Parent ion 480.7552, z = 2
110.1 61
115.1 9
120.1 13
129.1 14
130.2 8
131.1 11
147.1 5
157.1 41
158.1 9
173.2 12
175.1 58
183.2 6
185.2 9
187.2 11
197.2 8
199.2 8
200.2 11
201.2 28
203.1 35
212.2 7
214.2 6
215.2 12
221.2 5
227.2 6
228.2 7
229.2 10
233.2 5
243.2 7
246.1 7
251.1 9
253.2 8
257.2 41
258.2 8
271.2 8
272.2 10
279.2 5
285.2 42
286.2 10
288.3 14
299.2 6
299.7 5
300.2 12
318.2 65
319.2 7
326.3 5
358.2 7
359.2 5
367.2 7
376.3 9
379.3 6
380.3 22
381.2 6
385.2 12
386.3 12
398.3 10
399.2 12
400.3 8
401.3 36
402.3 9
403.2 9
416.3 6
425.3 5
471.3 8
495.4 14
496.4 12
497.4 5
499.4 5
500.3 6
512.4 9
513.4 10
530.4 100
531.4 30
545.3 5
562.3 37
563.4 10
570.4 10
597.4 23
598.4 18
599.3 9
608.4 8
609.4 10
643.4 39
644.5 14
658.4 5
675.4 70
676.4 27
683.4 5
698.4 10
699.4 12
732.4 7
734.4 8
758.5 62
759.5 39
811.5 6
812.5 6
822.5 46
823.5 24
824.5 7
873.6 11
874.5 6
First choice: SDDIEILR, confident
Monoisotopic mass: 959.4924 Da
Precursor error: +3.6 ppm
Explained intensity: 37%
Cleavages seen: 6 of 7
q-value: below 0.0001
Organism: Nitrosopumilus maritimus
Order taken from the database: L7-R8
Annotated peaks: {"y1-H2O": 157.1, "y1 or a2": 175.1, "b2-H2O": 185.2, "b2": 203.1, "y2-NH3": 271.2, "y2": 288.3, "b3-H2O": 300.2, "b3": 318.2, "y3": 401.3, "y3 13C": 402.3, "y4-H2O": 512.4, "y4": 530.4, "y4 13C": 531.4, "y5": 643.4, "y5 13C": 644.5, "y6": 758.5, "y6 13C": 759.5, "y7": 873.6, "y7 13C": 874.5}

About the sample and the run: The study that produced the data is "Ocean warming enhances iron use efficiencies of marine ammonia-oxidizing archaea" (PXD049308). The biological source of the sample is Nitrosopumilus maritimus SCM1. Recorded for this sample: strain: SCM1; material: whole cells; medium: trace metal clean medium with 1 mM ammonia. Enzymatic digestion was performed using trypsin. Instrument | Orbitrap Fusion. MS2 resolution: low (0.5 m/z tolerance).